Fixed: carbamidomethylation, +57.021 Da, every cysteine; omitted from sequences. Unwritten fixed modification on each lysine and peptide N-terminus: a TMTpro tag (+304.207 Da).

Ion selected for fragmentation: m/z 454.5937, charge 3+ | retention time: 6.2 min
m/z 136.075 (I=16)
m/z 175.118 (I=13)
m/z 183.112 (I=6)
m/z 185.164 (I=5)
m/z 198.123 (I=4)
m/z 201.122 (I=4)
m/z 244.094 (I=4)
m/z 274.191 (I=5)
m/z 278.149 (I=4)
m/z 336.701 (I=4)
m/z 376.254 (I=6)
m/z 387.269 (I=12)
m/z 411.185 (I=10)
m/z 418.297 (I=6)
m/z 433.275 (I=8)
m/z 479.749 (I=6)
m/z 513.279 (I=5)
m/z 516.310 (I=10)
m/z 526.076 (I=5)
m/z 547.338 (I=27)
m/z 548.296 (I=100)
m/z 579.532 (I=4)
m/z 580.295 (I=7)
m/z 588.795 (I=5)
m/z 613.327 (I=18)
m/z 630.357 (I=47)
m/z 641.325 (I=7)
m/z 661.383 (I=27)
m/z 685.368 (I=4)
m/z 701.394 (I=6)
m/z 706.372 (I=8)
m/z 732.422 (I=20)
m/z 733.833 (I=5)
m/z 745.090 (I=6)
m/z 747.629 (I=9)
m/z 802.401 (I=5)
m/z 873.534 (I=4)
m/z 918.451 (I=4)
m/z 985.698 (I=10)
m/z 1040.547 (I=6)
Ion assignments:
548.296: b3
630.357: y5
661.383: b4
732.422: b5
613.327: y5-NH3
175.118: y1
387.269: y3
516.310: y4
433.275: b2
701.394: y6
376.254: b1
274.191: y2
244.094: int NE
Candidate sequences:
* AGDLANELVR	0.99
Modified residues: only the fixed ones; Error: -3.1 ppm; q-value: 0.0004; Protein: Tensin-3 (TNS3, Q68CZ2); Residues: 1226-1235; Order not shown by the fragments: none

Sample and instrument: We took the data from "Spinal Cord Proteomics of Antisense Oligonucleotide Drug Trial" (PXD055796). The sample under study is from Homo sapiens. Recorded for this sample: run type: fraction series; material: spinal cord tissue; extract: high-pH reversed-phase peptide fraction; fraction: 62. The enzyme used for digestion was trypsin. Data were collected with HCD fragmentation on Orbitrap Astral.